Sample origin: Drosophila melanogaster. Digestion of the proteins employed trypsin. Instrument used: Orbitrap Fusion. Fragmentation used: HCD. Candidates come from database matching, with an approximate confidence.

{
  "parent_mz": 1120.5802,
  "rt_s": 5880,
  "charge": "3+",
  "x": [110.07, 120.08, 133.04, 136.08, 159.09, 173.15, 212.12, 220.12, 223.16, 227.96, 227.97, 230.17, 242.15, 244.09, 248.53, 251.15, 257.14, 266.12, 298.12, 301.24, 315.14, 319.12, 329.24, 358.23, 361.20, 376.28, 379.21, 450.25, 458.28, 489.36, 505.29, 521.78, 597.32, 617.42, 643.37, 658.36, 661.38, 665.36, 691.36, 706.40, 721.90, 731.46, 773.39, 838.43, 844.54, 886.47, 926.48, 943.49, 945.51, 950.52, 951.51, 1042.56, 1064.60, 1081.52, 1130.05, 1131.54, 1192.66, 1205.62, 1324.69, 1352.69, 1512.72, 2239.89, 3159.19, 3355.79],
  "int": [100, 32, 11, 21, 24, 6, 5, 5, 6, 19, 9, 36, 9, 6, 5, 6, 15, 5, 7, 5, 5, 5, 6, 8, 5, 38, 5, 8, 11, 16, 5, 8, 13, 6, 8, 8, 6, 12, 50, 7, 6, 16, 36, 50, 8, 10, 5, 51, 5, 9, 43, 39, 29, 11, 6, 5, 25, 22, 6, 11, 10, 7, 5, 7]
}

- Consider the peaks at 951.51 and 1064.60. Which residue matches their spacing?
  The distance between the peaks is 113.09, which fits the residue mass of leucine or isoleucine (L/I), 113.08.

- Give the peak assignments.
  376.28 -> y1 +K(+229.16) | 489.36 -> y2 +I | 617.42 -> y3 +Q | 731.46 -> y4 +N | 844.54 -> y5 +L | 358.23 -> b2 +(+229.16)-GA | 505.29 -> b3 +F | 691.36 -> b5 +AD | 838.43 -> b6 +F | 951.51 -> b7 +I | 1064.60 -> b8 +I | 1192.66 -> b9 +Q | 665.36 -> b10(2+) +H | 721.90 -> b11(2+) +L | 223.16 -> internal HL-CO | 242.15 -> internal IQ | 244.09 -> internal NE | 251.15 -> internal HL | 266.12 -> internal QH | 379.21 -> internal IQH | 110.07 -> immonium H | 120.08 -> immonium F | 230.17 -> cleaved tag

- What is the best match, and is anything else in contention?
  #1 (+229.16)-GAFADFIIQHLQEGNEEEEELNQIK(+229.16), very high

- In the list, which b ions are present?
  b2, b3, b5, b6, b7, b8, b9, b10 and b11.